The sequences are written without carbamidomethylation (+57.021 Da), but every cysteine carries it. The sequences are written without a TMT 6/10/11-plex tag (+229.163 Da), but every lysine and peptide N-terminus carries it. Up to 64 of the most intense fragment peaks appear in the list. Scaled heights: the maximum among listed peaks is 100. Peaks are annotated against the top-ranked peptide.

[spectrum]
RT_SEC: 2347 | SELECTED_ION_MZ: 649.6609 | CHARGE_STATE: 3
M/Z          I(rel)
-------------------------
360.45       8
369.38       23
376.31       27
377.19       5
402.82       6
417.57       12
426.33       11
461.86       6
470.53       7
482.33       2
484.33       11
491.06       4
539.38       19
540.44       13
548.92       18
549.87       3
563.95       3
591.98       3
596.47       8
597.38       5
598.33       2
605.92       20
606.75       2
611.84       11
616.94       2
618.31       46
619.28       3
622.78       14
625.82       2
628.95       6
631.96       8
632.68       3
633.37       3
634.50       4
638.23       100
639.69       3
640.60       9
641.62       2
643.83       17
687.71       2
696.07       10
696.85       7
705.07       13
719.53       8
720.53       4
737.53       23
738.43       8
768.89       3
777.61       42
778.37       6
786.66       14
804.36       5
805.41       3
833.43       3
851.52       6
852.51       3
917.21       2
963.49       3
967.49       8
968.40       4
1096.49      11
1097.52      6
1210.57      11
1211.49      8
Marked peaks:
mz,ion
376.31,y1 +K
539.38,y2 +Y
737.53,y4 +PT
369.38,y4++
851.52,y5 +N
426.33,y5++
633.37,b3 +M(+15.99)QQ
804.36,b5 +NG
967.49,b6 +Y
484.33,b6++
1096.49,b7 +E
548.92,b7++
1210.57,b8 +N
605.92,b8++
705.07,b10++ +PT
786.66,b11++ +Y
963.49,y6-NH3
696.07,b10-H2O++
777.61,b11-H2O++
643.83,precursor-H2O+++
738.43,y4 iso1
805.41,b5 iso1
852.51,y5 iso1
968.40,b6 iso1
1097.52,b7 iso1
1211.49,b8 iso1
Proposed sequence: M(+15.99)QQNGYENPTYK
Estimated probability: 99%
Other contenders: none
Precursor mass error: -0.0 ppm
Intensity explained: 49%
From protein: Amyloid-beta precursor protein (APP, P05067)
Protein's organism: Homo sapiens
Neutral mass: 1945.961 Da
Residues whose order the peaks leave open: M1-Q3, N4-G5, P9-T10

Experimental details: Sample source (organism): Homo sapiens. Sample conditions: fraction: 17. Protease: trypsin. For these measurements the instrument was Orbitrap Fusion Lumos and fragmentation was done by CID. Expect fragment mass errors of up to 0.5 m/z.